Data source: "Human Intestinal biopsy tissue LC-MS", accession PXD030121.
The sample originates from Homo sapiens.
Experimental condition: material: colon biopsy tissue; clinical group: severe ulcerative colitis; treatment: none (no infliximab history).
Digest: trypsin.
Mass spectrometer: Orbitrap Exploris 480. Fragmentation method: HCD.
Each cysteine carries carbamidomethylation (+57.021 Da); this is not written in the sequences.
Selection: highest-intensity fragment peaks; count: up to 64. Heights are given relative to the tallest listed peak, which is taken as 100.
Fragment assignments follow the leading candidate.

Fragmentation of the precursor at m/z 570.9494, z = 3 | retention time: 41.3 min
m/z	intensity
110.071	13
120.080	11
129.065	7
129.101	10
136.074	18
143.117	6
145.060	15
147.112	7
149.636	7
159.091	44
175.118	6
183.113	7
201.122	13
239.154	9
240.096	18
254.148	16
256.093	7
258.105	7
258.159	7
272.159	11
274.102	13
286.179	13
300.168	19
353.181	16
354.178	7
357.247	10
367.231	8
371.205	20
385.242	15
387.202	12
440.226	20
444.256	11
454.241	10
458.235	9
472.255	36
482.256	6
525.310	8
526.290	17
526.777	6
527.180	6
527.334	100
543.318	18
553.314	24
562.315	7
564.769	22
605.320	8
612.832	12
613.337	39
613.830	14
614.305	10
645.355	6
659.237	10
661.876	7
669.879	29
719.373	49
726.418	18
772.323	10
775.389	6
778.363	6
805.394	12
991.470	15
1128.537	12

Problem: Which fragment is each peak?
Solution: 719.373: y11++, 159.091: immonium W, 564.769: y8++, 991.470: y7+, 145.060: b2+, 110.071: immonium H, 274.102: b3+, 805.394: y6+, 1128.537: y8+, 614.305: y9++, 256.093: b3-H2O+, 645.355: y5+, 775.389: y12-NH3++, 175.118: y1+

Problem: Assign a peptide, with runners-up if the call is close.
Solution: SGEPLVHWCTQQLR (confident)